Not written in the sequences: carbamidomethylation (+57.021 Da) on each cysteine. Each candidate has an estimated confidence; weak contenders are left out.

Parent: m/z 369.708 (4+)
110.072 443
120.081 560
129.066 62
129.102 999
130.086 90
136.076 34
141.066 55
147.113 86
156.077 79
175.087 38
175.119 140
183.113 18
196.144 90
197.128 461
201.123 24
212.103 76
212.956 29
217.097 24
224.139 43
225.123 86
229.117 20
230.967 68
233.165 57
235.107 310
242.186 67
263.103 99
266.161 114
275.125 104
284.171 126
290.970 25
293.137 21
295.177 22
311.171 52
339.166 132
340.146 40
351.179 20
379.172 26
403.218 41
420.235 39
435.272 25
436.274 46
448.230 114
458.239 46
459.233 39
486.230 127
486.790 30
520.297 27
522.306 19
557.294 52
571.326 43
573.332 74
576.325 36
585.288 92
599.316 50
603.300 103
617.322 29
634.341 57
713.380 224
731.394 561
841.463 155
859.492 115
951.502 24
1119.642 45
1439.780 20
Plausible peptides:
1. QLDFLKPNVHHK, probability 0.99
Molecular formula: C68H106N20O17
Explained intensity: 58%
Neutral mass: 1474.803 Da
Fragment assignments:
110.072  Imm-H
120.081  Imm-F
129.102  y1-H2O
130.086  y1-NH3
147.113  y1
224.139  b2-H2O
225.123  b2-NH3
266.161  y2-H2O
284.171  y2
311.171  int(PNV)
339.166  b3-H2O
351.179  int(NVH)
403.218  y3-H2O
448.230  int(PNVH)
486.230  b4-H2O
486.790  y8(2+)
520.297  y4
585.288  int(PNVHH)
599.316  b5-H2O
634.341  y5
731.394  y6
859.492  y7
1119.642  y9

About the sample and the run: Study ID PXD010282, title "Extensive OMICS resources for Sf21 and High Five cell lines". Organisms in this study: Spodoptera frugiperda and Trichoplusia ni. Proteolytic enzyme: trypsin. The software merged each recognised isotope cluster into one peak at charge 1.